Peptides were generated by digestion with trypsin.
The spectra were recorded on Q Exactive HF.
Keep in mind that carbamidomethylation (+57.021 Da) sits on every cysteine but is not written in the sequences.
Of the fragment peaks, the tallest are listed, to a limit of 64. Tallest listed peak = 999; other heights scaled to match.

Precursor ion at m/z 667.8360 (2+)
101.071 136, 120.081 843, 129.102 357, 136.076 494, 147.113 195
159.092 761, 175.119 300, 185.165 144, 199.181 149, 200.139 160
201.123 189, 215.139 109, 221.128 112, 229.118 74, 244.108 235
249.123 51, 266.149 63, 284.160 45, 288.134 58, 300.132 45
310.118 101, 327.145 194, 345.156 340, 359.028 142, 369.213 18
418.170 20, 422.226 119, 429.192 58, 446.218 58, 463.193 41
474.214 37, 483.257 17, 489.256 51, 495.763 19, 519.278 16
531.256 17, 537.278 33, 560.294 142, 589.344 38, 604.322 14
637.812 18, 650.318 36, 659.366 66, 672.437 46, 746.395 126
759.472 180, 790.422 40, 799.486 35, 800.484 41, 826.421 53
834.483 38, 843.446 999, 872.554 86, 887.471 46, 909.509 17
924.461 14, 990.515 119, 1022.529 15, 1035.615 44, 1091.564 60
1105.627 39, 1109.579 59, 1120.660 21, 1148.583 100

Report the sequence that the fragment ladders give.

At charge 2+, a precursor m/z of 667.8360 gives a neutral mass of 1333.657 Da.

y ions read from the C-terminal end; the starting point is water plus a proton (19.018):
y1 175.119: +156.101 = R
y 489.256: +314.137 = maybe Q + W; order not shown
y 560.294: +71.038 = A
y 659.366: +99.072 = V
y 746.395: +87.029 = S
y 843.446: +97.051 = P
y 990.515: +147.069 = F
y 1091.564: +101.049 = T
y 1148.583: +57.019 = G
The gap from the last y ion to the whole peptide (MH+) is 186.08, which corresponds to W

b ions: N-terminus first, starting mass one proton (1.007):
b2 244.108: +243.101 = maybe D + Q, or E + N, or G + W; order not shown
b3 345.156: +101.048 = T

Combined: WGTFPSVA<314.137>R. These steps give only the mass of each gap.

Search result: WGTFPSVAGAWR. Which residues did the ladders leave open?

Gap 314.137 -> GAW (314.138)
The whole peptide comes to 1333.657 Da, against 1333.657 measured.

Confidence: 0.99
Peak labels: 120.081 F immonium; 159.092 W immonium; 175.119 y1; 221.128 internal TF-CO; 244.108 b2; 249.123 internal TF; 266.149 internal PSV-H2O; 284.160 internal PSV; 327.145 b3-H2O; 345.156 b3; 422.226 y8(2+); 474.214 b4-H2O; 483.257 internal PSVAGA; 489.256 y4; 495.763 y9(2+); 537.278 y10-H2O(2+); 560.294 y5; 659.366 y6; 746.395 y7; 826.421 y8-NH3; 843.446 y8; 990.515 y9; 1091.564 y10; 1148.583 y11